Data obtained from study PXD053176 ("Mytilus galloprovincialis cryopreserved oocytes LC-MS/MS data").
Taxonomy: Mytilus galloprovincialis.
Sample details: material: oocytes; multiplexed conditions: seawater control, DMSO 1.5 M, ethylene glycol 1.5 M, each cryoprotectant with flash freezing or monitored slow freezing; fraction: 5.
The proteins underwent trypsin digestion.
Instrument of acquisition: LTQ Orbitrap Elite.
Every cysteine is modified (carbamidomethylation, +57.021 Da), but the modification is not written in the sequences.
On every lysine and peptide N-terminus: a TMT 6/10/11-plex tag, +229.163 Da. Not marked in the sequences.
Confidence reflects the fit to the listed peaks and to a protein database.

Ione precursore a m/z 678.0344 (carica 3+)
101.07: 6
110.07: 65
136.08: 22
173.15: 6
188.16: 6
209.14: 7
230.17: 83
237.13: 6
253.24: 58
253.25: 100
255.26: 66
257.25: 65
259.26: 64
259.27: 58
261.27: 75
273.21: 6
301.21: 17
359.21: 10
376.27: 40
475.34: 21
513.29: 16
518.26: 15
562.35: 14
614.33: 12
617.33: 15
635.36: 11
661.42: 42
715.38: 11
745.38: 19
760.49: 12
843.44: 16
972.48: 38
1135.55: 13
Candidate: APDTTQEYHVWVK
ID confidence: 99%
Close rivals: nothing close
Chemical formula: C88[13C]8H144N20[15N]2O26
Precursor mass error: -0.9 ppm
Share of listed intensity explained: 41%
Taxon: Mytilus galloprovincialis
Residues the ladder does not order: P2-D3
Peaks accounted for: 376.27 = y1, 475.34 = y2, 661.42 = y3, 760.49 = y4, 301.21 = b1, 513.29 = b3, 614.33 = b4, 715.38 = b5, 843.44 = b6, 972.48 = b7, 1135.55 = b8, 273.21 = a1, 101.07 = imm Q, 110.07 = imm H, 136.08 = imm Y, 230.17 = whole tag